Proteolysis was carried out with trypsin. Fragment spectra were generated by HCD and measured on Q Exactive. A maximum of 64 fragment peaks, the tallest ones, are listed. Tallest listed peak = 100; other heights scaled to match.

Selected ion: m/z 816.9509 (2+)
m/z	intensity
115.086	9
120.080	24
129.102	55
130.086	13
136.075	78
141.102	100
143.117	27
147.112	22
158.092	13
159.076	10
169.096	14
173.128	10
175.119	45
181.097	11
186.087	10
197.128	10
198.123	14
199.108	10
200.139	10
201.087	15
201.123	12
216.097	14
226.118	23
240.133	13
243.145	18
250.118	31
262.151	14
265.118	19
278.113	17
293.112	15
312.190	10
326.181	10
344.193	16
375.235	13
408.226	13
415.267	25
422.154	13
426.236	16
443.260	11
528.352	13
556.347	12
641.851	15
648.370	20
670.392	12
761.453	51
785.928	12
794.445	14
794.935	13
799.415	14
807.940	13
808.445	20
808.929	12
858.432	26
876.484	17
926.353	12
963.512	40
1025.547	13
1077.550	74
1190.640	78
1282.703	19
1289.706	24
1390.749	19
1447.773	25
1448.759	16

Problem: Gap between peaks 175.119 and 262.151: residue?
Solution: With a residue mass of 87.032, serine (S) matches the gap of 87.032.

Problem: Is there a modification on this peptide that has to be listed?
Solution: Modified: yes (carbamidomethylation on the N-terminus).

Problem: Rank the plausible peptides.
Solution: [+57.0215]-KGTVLNSDISSVISR (prob. 85%)

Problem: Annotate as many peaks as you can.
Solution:
y1 +R 175.119
y2 +S 262.151
y3 +I 375.235
y6 +SSV 648.370
y7 +I 761.453
y8 +D 876.484
y9 +S 963.512
y10 +N 1077.550
y11 +L 1190.640
y12 +V 1289.706
y13 +T 1390.749
y14 +G 1447.773
b2 +[+57.0215]-KG 243.145
b3 +T 344.193
b4 +V 443.260
b5 +L 556.347
b6 +N 670.392
y1-17 158.092
b2-17 226.118
b3-18 326.181
b4-17 426.236
a4 415.267
a5 528.352
precursor-18^2 807.940
precursor-17^2 808.445
internal GT 159.076
internal TV-28 173.128
internal TV 201.123